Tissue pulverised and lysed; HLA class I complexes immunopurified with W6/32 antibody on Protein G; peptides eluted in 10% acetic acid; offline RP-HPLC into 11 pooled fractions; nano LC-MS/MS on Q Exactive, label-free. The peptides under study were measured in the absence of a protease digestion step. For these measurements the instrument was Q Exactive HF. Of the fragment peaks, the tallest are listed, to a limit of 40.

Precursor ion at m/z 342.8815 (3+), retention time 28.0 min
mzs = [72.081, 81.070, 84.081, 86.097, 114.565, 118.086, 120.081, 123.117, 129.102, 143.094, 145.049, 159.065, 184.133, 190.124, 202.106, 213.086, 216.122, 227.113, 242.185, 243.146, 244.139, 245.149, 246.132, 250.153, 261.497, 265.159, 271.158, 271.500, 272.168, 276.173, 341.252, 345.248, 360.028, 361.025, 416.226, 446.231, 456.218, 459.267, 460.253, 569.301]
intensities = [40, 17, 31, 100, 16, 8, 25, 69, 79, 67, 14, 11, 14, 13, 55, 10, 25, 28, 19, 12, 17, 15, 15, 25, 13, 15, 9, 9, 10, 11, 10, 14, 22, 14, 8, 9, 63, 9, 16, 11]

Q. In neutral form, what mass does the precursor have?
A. 1025.623 Da = 3 × (m/z − 1.00728).

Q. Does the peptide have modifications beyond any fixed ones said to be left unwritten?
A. No reportable modification.

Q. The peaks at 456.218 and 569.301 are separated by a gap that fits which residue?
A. The residue mass of leucine or isoleucine (L/I) is 113.084, which matches the gap of 113.083.

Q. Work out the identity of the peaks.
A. 118.086: y1+ +V, 345.248: y3+ +KV, 244.139: b2+ +SR, 456.218: b4+ +PD, 569.301: b5+ +L, 227.113: b2-NH3+, 341.252: int(LKV), 72.081: V immonium, 84.081: K-NH3 immonium, 86.097: L/I immonium

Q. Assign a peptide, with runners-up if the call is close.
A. SRPDLLKVV
Posterior probability: 99%
Next best: none